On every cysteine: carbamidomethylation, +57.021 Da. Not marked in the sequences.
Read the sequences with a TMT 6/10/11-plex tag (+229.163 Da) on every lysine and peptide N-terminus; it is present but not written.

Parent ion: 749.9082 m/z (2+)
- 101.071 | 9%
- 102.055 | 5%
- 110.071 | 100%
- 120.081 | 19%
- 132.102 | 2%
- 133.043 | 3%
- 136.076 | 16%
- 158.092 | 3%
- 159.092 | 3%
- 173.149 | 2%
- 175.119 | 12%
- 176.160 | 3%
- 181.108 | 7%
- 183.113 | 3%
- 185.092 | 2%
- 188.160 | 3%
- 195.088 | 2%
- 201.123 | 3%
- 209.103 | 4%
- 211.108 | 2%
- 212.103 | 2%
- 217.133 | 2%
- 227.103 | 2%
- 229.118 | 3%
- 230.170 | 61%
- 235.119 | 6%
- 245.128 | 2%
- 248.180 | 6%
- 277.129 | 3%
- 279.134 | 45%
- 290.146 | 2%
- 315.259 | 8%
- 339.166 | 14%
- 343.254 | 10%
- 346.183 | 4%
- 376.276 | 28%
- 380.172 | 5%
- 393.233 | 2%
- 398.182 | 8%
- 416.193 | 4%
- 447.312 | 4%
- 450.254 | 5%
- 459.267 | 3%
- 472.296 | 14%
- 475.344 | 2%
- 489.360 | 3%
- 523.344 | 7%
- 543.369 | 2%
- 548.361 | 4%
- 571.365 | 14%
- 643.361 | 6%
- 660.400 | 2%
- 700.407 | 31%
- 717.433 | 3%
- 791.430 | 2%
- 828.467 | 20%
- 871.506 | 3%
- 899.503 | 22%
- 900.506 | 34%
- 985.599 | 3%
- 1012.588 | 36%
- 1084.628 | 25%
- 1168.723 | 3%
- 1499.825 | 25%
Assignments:
ion	m/z
immonium H	110.071
tag ion	230.170
y2	279.134
b7	1012.588
b4	700.407
b6	899.503
b5	828.467
immonium Y	136.076
b3	571.365
b2	472.296
b1	343.254
immonium Q	101.071
a1	315.259
y3-H2O	398.182
internal AH-CO	181.108
internal HP	235.119
immonium E	102.055
internal AH	209.103
y3	416.193
a6	871.506
internal EV	229.118
internal EV-CO	201.123
internal EV-H2O	211.108
a3	543.369
Matches:
1) IEVEQALAHPY, 99%
Mods: only the fixed ones
Elemental formula: C66[13C]4H108N15[15N]O20
Calculated monoisotopic mass: 1497.8030 Da
Precursor error: -0.8 ppm
Cleavages seen: 9 of 10
Protein match: Mitogen-activated protein kinase 1 (MAPK1, P28482)
Protein positions: 302-312
Species: Homo sapiens
Precursor neutral mass: 1497.802 Da
Termini: one end was not made by the enzyme

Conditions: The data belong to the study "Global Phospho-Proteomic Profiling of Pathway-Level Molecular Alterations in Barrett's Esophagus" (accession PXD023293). Organism of origin: Homo sapiens. Sample details: material: esophageal biopsy; multiplexed: Barrett's esophagus, paired adjacent normal and non-Barrett's control biopsies. Enzymatic digestion was performed using trypsin. What were the spectra measured on? Q Exactive HF-X. Where isotope peaks gave a fragment's charge, it was converted to its singly charged m/z.